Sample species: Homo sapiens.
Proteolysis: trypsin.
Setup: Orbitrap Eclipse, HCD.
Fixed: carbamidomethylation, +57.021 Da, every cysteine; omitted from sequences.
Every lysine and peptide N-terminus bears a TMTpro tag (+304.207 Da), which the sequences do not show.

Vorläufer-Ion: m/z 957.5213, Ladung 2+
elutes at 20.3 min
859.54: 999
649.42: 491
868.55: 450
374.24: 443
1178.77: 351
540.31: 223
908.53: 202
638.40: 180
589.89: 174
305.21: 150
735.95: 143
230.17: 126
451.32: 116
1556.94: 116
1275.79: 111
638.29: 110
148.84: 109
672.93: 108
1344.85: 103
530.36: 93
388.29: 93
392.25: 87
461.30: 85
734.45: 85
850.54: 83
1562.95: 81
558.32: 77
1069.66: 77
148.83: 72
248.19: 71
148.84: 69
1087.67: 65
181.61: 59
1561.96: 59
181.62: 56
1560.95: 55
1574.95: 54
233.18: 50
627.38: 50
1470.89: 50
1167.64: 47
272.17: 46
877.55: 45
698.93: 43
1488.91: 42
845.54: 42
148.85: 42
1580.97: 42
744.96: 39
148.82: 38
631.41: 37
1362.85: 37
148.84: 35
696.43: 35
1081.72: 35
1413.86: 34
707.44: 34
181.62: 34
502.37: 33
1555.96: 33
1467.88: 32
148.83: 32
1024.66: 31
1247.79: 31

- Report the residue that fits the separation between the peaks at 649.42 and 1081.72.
  Peak-to-peak difference 432.30; matches lysine (K) with a TMTpro tag, residue mass 432.30.

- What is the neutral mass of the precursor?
  Computed: 1913.028 Da. Method: (m/z − 1.00728) × 2.

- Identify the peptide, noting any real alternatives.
  1) S[Phospho]PS[Phospho]PKPTK: 99%

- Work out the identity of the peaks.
  y3 at 649.42 | y5 at 1178.77 | parent-H3PO4++ at 908.53 | y5++ at 589.89 | cleaved tag at 305.21 | y1 at 451.32 | b3-H3PO4 at 638.29 | y7-H3PO4++ at 672.93 | y7-H3PO4 at 1344.85 | b5-H3PO4 at 1167.64 | y3-H2O at 631.41 | y4 at 1081.72 | y6-H3PO4 at 1247.79

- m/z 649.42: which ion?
  m/z 649.42: y3, the last 3 residues (PTK), charge 1+.

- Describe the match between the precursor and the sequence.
  Since the calculated m/z is 957.5196, the error works out to +1.8 ppm.

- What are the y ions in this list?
  y1, y3, y4 and y5.

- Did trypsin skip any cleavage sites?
  No.